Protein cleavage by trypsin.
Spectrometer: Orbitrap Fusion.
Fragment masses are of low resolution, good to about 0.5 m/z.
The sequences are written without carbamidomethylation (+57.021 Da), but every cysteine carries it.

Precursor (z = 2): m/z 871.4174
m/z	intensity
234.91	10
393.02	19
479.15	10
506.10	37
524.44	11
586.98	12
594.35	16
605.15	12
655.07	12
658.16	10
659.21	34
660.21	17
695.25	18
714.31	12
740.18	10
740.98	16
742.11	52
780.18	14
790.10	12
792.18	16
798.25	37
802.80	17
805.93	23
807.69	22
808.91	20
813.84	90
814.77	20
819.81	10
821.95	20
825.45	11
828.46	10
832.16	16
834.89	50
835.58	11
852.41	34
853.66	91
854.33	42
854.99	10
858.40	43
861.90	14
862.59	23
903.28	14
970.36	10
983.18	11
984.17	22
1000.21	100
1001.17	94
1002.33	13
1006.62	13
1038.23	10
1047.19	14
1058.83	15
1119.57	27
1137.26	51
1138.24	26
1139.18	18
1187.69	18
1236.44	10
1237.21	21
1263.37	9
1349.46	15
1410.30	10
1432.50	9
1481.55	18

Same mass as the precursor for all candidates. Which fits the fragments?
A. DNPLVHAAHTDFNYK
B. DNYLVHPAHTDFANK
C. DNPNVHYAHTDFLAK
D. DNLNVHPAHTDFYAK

B

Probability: 99%
Ions assigned:
- 393.02: b3
- 479.15: y4
- 506.10: b4
- 586.98: b5-H2O
- 594.35: y5
- 605.15: b5
- 695.25: y6
- 714.31: a6
- 742.11: b6
- 798.25: b14²⁺
- 813.84: y14²⁺
- 832.16: y7
- 862.59: precursor-H2O²⁺
- 903.28: y8
- 1000.21: y9
- 1047.19: b9
- 1137.26: y10
- 1138.24: y10+i
- 1236.44: y11
- 1263.37: b11
- 1349.46: y12
- 1410.30: b12
- 1481.55: b13